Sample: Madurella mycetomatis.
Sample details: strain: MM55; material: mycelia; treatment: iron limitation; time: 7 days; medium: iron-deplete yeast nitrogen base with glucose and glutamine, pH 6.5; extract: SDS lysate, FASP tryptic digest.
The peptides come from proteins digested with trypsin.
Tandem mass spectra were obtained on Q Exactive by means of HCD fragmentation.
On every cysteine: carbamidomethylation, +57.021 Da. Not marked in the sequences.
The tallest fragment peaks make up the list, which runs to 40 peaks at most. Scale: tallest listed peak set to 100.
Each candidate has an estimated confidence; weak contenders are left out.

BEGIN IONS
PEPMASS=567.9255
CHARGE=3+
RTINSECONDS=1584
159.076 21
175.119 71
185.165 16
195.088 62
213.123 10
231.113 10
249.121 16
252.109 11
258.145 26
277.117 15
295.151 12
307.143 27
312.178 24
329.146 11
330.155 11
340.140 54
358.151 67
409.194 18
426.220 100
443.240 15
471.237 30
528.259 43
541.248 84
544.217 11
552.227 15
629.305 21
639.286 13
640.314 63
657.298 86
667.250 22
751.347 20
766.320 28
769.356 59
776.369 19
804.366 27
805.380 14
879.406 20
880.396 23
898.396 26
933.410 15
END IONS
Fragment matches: 175.119 [y(1)] | 195.088 [b(2)] | 249.121 [internal EF-CO] | 252.109 [internal NH] | 277.117 [internal EF] | 295.151 [y(2)-NH3] | 312.178 [y(2)] | 329.146 [internal VDN] | 330.155 [a(3)] | 340.140 [b(3)-H2O] | 358.151 [b(3)] | 409.194 [y(3)-NH3] | 426.220 [y(3)] | 443.240 [a(4)] | 471.237 [b(4)] | 528.259 [b(5)] | 541.248 [y(4)] | 629.305 [a(6)] | 639.286 [b(6)-H2O] | 640.314 [y(5)] | 657.298 [b(6)] | 751.347 [y(6)-H2O] | 769.356 [y(6)] | 776.369 [a(7)] | 804.366 [b(7)] | 880.396 [y(7)-H2O] | 898.396 [y(7)] | 933.410 [b(8)]
What it could be: {"HGYIGEFEEVDNHR": 0.99}
Molecular formula: C74H104N22O25; Calculated monoisotopic mass: 1700.7543 Da; Intensity explained: 82%; Species: Madurella mycetomatis; Neutral mass: 1700.755 Da